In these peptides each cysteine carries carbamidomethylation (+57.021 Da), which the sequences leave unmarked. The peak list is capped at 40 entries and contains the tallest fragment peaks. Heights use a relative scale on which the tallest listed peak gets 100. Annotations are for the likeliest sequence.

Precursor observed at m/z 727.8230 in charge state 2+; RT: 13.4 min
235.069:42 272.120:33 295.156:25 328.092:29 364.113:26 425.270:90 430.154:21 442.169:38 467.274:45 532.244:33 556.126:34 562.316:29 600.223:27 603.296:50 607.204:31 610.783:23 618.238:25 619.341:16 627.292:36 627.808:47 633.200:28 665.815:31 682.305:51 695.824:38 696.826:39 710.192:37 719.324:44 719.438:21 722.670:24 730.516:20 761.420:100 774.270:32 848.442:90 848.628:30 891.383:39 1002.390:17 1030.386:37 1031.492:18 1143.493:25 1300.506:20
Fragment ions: 425.270 [y(3)+], 562.316 [y(4)+], 619.341 [y(5)+], 761.420 [y(7)+], 848.442 [y(8)+], 610.783 [y(11)++], 364.113 [b(3)+], 607.204 [b(5)+], 1030.386 [b(10)+], 1143.493 [b(11)+], 295.156 [y(2)-NH3+], 1002.390 [a(10)+], 695.824 [prec-CH4SO++], 719.324 [prec-NH3++]
Best candidate: M[+15.9949]SEQDSAAGHLHR
Confidence in the match: 99%
Modified residues: oxidation on M1 | Mass error: -3.7 ppm | Explained intensity: 41% | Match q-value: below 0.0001 | From protein: Membrane spanning protein (CCNA_00228, A0A0H3C4R7) | Species: Caulobacter vibrioides

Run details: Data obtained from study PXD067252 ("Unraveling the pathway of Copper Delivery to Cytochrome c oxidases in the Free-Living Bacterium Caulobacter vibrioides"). Material from Caulobacter vibrioides NA1000 was analysed. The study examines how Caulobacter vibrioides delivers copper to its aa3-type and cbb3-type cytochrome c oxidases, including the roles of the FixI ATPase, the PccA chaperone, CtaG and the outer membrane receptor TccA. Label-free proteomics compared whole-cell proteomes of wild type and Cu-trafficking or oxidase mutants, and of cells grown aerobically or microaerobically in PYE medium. Recorded for this sample: strain: NA1000; material: whole cells. Enzymatic digestion was performed using trypsin. Instrument | timsTOF Pro.